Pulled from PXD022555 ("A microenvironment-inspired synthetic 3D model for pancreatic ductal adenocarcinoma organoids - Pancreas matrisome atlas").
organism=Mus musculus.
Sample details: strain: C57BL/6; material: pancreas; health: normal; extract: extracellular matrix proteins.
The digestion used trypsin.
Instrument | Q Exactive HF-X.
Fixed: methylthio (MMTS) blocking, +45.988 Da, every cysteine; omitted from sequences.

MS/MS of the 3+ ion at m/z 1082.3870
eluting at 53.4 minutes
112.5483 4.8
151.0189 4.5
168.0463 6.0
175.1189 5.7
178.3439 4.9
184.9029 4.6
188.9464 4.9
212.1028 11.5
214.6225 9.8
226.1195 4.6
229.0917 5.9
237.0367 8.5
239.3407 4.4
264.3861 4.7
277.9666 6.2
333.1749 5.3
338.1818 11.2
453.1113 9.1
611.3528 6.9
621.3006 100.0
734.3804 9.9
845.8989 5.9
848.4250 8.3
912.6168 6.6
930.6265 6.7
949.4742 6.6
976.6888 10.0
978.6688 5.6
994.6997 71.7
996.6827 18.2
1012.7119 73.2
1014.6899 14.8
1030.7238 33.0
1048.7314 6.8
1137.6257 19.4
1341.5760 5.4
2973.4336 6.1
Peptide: SCTDIDECEDNPNICDGGQCTNIPGEYR
Est. probability: 90%
Modified residues: only the fixed ones
Protein match: Fibrillin-1 (Fbn1, Q61554)
Neutral mass: 3244.139 Da
Marked peaks: 175.12 y1; 237.04 b2; 338.18 y2; 453.11 b4; 621.30 y5; 734.38 y6; 848.43 y7; 949.47 y8